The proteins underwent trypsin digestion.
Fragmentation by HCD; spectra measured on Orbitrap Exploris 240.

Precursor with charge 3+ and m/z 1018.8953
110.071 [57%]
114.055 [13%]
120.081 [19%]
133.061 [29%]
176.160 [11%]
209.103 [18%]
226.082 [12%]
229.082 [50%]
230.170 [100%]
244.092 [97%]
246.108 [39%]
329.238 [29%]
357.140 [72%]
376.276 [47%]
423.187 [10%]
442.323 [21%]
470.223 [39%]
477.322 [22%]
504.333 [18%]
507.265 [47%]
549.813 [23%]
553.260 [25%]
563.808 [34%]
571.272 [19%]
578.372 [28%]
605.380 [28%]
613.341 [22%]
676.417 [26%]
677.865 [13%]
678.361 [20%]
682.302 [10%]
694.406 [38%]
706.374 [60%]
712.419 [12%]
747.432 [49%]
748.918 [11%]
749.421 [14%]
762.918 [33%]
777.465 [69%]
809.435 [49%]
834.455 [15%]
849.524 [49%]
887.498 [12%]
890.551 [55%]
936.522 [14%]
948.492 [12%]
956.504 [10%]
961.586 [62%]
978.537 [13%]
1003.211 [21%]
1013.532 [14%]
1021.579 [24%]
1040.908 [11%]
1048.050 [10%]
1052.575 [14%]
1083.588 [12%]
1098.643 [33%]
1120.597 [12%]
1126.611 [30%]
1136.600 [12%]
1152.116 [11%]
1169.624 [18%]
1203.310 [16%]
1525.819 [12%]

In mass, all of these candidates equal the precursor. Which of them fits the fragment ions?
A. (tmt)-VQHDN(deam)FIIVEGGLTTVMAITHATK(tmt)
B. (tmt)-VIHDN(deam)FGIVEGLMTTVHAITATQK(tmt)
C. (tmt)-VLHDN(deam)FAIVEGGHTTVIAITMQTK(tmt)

Answer: B
Matched ions (b and y): 3 for A, 22 for B and 9 for C.

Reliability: confident, 99%
Identified fragments: 110.07 (imm. H); 120.08 (imm. F); 209.10 (internal HA); 230.17 (whole tag); 329.24 (b1); 376.28 (y1); 442.32 (b2); 504.33 (y2); 507.27 (b7(2+)); 563.81 (b8(2+)); 605.38 (y3); 613.34 (b9(2+)); 676.42 (y4); 677.87 (b10(2+)); 678.36 (b10(2+) 13C); 694.41 (b4); 706.37 (b11(2+)); 762.92 (b12(2+)); 777.47 (y5); 809.44 (b5); 890.55 (y6); 956.50 (b6); 961.59 (y7); 1013.53 (b7); 1021.58 (y17(2+)); 1098.64 (y8); 1126.61 (b8)